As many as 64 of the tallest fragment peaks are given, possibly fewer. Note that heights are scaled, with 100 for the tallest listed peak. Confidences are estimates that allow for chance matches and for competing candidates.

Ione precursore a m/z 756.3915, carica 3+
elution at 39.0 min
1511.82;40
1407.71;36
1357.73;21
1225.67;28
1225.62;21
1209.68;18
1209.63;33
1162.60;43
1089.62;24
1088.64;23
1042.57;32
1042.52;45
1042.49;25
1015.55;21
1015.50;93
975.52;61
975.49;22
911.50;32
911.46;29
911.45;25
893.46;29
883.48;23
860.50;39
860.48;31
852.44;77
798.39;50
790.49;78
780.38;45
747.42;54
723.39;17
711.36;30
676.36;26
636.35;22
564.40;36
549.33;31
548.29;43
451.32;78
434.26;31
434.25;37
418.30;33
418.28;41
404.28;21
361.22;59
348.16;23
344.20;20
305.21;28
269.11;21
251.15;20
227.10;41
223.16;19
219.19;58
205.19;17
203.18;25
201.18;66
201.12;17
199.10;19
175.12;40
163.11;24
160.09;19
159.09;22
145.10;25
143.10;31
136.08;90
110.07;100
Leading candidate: (+304.21)-ENYSIMHLDLASLDSVR
ID confidence: confident, 99%
Modified residues: an iTRAQ 8-plex tag on the N-terminus
Molecular formula: C91[13C]7H159N26[15N]O32S
Calculated mass: 2266.1570 Da
Mass error: -1.9 ppm
Share of listed intensity explained: 35%
Bonds covered: 11 of 16
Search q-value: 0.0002
Measured neutral mass: 2266.153 Da
Order not fixed by the main ion series: H7-L8, L10-A11, S12-D14, S15-V16
Peak annotations:
1511.82;40 (unknown)
1407.71;36 (b9)
1357.73;21 (unknown)
1225.67;28 (y11)
1225.62;21 (unknown)
1209.68;18 (unknown)
1209.63;33 (unknown)
1162.60;43 (unknown)
1089.62;24 (unknown)
1088.64;23 (unknown)
1042.57;32 (unknown)
1042.52;45 (b6)
1042.49;25 (unknown)
1015.55;21 (unknown)
1015.50;93 (unknown)
975.52;61 (y9)
975.49;22 (unknown)
911.50;32 (unknown)
911.46;29 (b5)
911.45;25 (unknown)
893.46;29 (b5-H2O)
883.48;23 (unknown)
860.50;39 (unknown)
860.48;31 (y8)
852.44;77 (unknown)
798.39;50 (b4)
790.49;78 (unknown)
780.38;45 (b4-H2O)
747.42;54 (unknown)
723.39;17 (unknown)
711.36;30 (b3)
676.36;26 (y6)
636.35;22 (unknown)
564.40;36 (unknown)
549.33;31 (unknown)
548.29;43 (b2)
451.32;78 (unknown)
434.26;31 (b1)
434.25;37 (unknown)
418.30;33 (unknown)
418.28;41 (unknown)
404.28;21 (unknown)
361.22;59 (y3)
348.16;23 (unknown)
344.20;20 (y3-NH3)
305.21;28 (intact tag)
269.11;21 (unknown)
251.15;20 (unknown)
227.10;41 (unknown)
223.16;19 (unknown)
219.19;58 (unknown)
205.19;17 (unknown)
203.18;25 (unknown)
201.18;66 (unknown)
201.12;17 (unknown)
199.10;19 (unknown)
175.12;40 (y1)
163.11;24 (unknown)
160.09;19 (unknown)
159.09;22 (unknown)
145.10;25 (unknown)
143.10;31 (unknown)
136.08;90 (Y immonium)
110.07;100 (H immonium)

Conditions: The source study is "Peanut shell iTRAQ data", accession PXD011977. The origin of the sample is Arachis hypogaea. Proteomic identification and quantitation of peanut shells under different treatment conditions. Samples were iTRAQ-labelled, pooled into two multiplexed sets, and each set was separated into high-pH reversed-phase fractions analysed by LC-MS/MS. Sample conditions: run type: fraction series; material: shell; extract: high-pH reversed-phase peptide fraction; itraq channels: mixed treatment conditions. Proteolytic enzyme: trypsin. Data acquired on TripleTOF 5600.